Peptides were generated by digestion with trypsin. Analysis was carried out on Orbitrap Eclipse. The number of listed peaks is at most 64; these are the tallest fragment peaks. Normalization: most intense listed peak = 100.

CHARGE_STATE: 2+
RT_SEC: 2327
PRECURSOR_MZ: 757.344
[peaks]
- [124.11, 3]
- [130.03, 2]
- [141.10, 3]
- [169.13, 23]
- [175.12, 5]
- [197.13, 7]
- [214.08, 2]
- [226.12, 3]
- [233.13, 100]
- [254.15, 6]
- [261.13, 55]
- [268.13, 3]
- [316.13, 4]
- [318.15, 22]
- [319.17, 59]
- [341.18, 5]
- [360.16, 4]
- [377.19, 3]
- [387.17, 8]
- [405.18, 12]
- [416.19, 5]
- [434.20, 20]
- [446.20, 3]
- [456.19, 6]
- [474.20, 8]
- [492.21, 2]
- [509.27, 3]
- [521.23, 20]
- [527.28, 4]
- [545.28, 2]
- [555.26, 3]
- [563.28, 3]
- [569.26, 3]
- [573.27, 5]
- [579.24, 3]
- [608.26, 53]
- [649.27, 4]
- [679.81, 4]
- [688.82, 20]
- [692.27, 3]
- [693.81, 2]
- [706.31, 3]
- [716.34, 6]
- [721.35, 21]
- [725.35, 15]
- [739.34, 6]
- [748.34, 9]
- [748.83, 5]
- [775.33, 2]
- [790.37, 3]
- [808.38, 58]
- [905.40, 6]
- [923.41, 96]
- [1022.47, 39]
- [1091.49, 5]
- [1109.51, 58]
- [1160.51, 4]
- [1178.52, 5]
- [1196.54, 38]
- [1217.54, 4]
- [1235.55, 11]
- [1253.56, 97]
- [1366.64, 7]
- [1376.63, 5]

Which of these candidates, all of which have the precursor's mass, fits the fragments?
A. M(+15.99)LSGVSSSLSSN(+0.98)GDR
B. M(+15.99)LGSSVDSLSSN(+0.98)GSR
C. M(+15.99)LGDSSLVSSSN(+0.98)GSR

B (M(+15.99)LGSSVDSLSSN(+0.98)GSR). Tally of matched b and y ions: 8 for A, 19 for B and 10 for C.

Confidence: 99%
Explained peaks: 175.12 -> y1 | 197.13 -> b2-CH4SO | 233.13 -> a2 | 254.15 -> b3-CH4SO | 261.13 -> b2 | 318.15 -> b3 | 319.17 -> y3 | 341.18 -> b4-CH4SO | 377.19 -> a4 | 387.17 -> b4-H2O | 405.18 -> b4 | 416.19 -> y4-H2O | 434.20 -> y4 | 474.20 -> b5-H2O | 492.21 -> b5 | 521.23 -> y5 | 527.28 -> b6-CH4SO | 555.26 -> y11 2+ | 573.27 -> b6-H2O | 608.26 -> y6 | 706.31 -> b7 | 721.35 -> y7 | 725.35 -> precursor-CH4SO 2+ | 748.34 -> precursor-H2O 2+ | 748.83 -> precursor-NH3 2+ | 775.33 -> b8-H2O | 790.37 -> y8-H2O | 808.38 -> y8 | 905.40 -> y9-H2O | 923.41 -> y9 | 1022.47 -> y10 | 1091.49 -> y11-H2O | 1109.51 -> y11 | 1178.52 -> y12-H2O | 1196.54 -> y12 | 1235.55 -> y13-H2O | 1253.56 -> y13 | 1366.64 -> y14